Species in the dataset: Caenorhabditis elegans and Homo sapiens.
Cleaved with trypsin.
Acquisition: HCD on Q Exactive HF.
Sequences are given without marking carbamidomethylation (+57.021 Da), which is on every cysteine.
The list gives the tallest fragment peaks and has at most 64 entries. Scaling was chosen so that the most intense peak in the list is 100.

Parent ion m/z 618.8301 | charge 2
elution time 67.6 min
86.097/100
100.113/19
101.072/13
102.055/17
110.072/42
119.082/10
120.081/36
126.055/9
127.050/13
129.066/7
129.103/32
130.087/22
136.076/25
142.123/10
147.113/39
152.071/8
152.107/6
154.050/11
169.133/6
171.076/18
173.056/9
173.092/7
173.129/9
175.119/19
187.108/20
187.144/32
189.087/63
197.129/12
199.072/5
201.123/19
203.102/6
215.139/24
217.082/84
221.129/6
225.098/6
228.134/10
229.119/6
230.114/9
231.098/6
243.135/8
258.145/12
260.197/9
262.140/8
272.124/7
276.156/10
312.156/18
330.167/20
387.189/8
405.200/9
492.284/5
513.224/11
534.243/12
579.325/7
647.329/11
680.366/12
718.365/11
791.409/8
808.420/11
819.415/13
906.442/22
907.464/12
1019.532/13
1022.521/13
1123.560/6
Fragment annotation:
86.097  L/I immonium
101.072  Q immonium
129.103  y1-H2O
130.087  y1-NH3
147.113  y1
187.144  a2
197.129  b2-H2O
215.139  b2
260.197  y2
312.156  b3-H2O
330.167  b3
492.284  y4
579.325  y5
680.366  y6
808.420  y7
1022.521  y9
1123.560  y10
Call: LTDVQTSTMIK (99%)
Molecular formula: C52H93N13O19S
Theoretical neutral mass: 1235.6431 Da
Error: +2.0 ppm
Backbone bonds with an ion: 9 of 10
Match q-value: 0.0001
Precursor neutral mass: 1235.646 Da
Residues the ladder does not order: T8-M9
Probable second peptide in the scan: SELSTALEEEK, charge 2, m/z 618.31; its peaks: b2 217.082, y2 276.156, y3 405.200, y4 534.243, y5 647.329, y6 718.365, y7 819.415, y8 906.442, y9 1019.532